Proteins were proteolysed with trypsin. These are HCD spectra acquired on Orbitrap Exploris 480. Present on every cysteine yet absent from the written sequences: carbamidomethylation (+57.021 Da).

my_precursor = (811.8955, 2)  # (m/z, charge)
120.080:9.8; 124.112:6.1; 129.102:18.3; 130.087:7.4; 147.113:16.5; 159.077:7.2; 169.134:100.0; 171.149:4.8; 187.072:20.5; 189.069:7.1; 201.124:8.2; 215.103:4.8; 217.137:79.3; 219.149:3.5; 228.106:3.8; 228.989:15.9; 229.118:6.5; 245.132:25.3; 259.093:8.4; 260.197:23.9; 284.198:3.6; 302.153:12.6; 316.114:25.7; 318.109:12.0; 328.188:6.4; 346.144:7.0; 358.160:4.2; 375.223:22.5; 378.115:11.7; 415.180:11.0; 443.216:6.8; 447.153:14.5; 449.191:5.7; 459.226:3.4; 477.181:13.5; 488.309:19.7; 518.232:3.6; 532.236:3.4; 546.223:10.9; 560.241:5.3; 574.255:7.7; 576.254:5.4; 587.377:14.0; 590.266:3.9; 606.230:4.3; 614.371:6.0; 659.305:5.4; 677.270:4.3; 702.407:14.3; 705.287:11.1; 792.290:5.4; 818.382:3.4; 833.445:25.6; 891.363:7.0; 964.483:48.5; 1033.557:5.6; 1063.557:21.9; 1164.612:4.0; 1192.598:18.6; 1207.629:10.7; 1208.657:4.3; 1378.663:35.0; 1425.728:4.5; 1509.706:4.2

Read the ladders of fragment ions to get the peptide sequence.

Neutral precursor mass: 1621.776 Da, from m/z 811.8955 at charge 2+.

y ladder, starting at 19.018 for water plus a proton, read from the C-terminus:
y1 147.113: +128.095 = K
y2 260.197: +113.084 = L/I
y3 375.223: +115.026 = D
y4 488.309: +113.086 = L/I
y5 587.377: +99.068 = V
y6 702.407: +115.030 = D
y7 833.445: +131.038 = M
y8 964.483: +131.038 = M
y9 1063.557: +99.074 = V
y10 1192.598: +129.041 = E
y(n) 1378.663: +186.065 = a gap, perhaps W, or A + D, or E + G
y(n) 1509.706: +131.043 = M
From the final y ion to the full peptide (MH+): 113.08 = L/I

b ladder, read from the N-terminal end, beginning with a proton (1.007):
b2 245.132: +244.125 = a gap, perhaps F + P, or L/I + M
b3 302.153: +57.021 = G
b5 560.241: +258.088 = perhaps E + E
b6 659.305: +99.064 = V

From b 302.153, y 1192.598 and the neutral mass: 129.04 = E

The peptide that matches is LMGEEVMMDVIDLK, with a calculated mass of 1621.777 Da. The masses do not tell L from I, so that choice is not read from the ladders.

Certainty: very strong
Assignments:
* 217.14 = a2
* 964.48 = y8
* 1378.66 = y12
* 316.11 = internal GEE
* 833.45 = y7
* 245.13 = b2
* 260.20 = y2
* 375.22 = y3
* 1063.56 = y9
* 187.07 = internal GE
* 488.31 = y4
* 1192.60 = y10
* 129.10 = y1-18
* 147.11 = y1
* 447.15 = internal MGEE
* 702.41 = y6
* 587.38 = y5
* 477.18 = internal VMMD
* 302.15 = b3
* 378.12 = internal MMD
* 415.18 = internal GEEV
* 259.09 = internal EE
* 201.12 = internal EV-28
* 130.09 = y1-17
* 159.08 = internal GE-28
* 189.07 = internal MG
* 346.14 = internal MDV
* 443.22 = internal DVID
* 229.12 = internal EV
* 328.19 = internal DVI
* 659.31 = b6
* 560.24 = b5
* 215.10 = internal DV
* 358.16 = internal EEV
* 1509.71 = y13
* 459.23 = internal MDVI